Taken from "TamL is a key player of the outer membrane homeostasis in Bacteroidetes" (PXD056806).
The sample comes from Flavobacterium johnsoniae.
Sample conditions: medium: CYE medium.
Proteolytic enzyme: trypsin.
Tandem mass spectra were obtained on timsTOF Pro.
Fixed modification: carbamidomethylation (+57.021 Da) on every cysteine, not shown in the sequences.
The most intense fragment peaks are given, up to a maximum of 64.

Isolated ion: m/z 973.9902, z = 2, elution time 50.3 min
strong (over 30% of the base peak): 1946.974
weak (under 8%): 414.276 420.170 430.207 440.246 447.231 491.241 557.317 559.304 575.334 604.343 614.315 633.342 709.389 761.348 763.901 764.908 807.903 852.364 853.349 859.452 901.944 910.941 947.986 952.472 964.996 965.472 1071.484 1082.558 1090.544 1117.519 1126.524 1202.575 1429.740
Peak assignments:
m/z 447.23: y3+ +NWK
m/z 575.33: y4+ +K
m/z 1202.58: y9+
m/z 420.17: b5+
m/z 859.45: b9+
m/z 807.90: b15++
m/z 430.21: y3-NH3+
m/z 557.32: y4-H2O+
m/z 1071.48: y8-NH3+
m/z 614.32: b7-H2O+
m/z 965.00: precursor-H2O++
m/z 965.47: precursor-NH3++
m/z 1946.97: precursor+
Candidates:
1. SSSASVLLNHDFNKNWK - 0.90
Elemental formula: C86H131N25O27; Calculated monoisotopic mass: 1945.9646 Da; Intensity explained: 79%; Species: Flavobacterium johnsoniae; Residues whose order the peaks leave open: S1-S5, V6-L8, H10-N13, W16-K17